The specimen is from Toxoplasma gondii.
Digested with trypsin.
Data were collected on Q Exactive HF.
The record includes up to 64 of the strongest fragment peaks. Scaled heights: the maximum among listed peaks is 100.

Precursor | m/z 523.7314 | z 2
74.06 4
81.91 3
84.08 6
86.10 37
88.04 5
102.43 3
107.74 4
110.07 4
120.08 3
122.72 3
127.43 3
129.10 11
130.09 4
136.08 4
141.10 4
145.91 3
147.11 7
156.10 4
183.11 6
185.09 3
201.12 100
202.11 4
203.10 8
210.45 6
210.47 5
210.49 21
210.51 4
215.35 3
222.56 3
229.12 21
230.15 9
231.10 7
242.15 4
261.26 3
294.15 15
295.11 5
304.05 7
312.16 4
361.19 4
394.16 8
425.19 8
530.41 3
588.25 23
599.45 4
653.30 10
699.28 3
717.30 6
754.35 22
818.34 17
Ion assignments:
74.06	imm T
84.08	imm K-NH3
86.10	imm L/I
88.04	a1
129.10	y1-H2O
130.09	y1-NH3
136.08	imm Y
147.11	y1
201.12	a2
203.10	internal TE-CO
229.12	b2
230.15	y2-CH4SO
231.10	internal TE
294.15	y2
295.11	internal YM
312.16	b3-H2O
361.19	y3-CH4SO
394.16	internal TEY
425.19	y3
588.25	y4
653.30	y5-CH4SO
699.28	y5-H2O
717.30	y5
818.34	y6
Sequence: DLTEYMM(ox)K (prob. 0.95)
Mods: oxidation on M7 | Chemical formula: C44H71N9O16S2 | Theoretical neutral mass: 1045.4460 Da | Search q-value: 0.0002 | Protein match: Actin (ACT1, P53476) | Protein's organism: Toxoplasma gondii | Measured neutral mass: 1045.448 Da